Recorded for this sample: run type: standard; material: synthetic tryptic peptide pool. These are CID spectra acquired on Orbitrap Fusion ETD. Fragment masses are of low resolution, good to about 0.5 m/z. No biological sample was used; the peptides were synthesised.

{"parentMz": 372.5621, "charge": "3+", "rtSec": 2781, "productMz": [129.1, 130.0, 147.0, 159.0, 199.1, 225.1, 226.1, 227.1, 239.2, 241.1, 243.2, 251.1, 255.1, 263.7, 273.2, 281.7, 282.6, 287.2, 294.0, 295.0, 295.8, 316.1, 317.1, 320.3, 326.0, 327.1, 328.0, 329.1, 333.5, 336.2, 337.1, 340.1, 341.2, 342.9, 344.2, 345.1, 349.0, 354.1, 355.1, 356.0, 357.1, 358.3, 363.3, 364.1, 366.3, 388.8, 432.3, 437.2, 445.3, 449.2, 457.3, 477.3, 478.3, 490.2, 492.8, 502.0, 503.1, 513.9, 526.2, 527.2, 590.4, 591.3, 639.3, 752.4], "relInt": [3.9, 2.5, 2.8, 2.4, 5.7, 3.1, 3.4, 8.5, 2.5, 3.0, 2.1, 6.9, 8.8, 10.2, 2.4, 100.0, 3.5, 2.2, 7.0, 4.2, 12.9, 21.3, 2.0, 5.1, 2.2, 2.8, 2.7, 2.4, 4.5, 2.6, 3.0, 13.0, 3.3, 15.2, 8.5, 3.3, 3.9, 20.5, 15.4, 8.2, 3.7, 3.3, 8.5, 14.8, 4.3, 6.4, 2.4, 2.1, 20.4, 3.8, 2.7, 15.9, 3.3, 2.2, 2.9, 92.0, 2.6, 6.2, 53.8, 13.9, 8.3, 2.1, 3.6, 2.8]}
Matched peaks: 340.1 [y3], 526.2 [y4], 263.7 [y4²⁺], 639.3 [y5], 320.3 [y5²⁺], 752.4 [y6], 502.0 [y8²⁺], 364.1 [b3], 477.3 [b4], 239.2 [b4²⁺], 590.4 [b5], 295.8 [b5²⁺], 388.8 [b6²⁺], 342.9 [b8³⁺], 199.1 [a2], 336.2 [a3], 227.1 [b2 or y2], 445.3 [y7²⁺ or b7²⁺], 159.0 [immonium W], 478.3 [b4 iso1], 527.2 [y4 iso1], 591.3 [b5 iso1]
Best match: LLHLIWIHA
Assignment confidence: 0.99
Chemical formula: C56H86N14O10; Monoisotopic mass: 1114.6651 Da; Precursor error: -0.6 ppm; Explained intensity: 51%; Measured neutral mass: 1114.664 Da; Peptide ends: one end was not made by the enzyme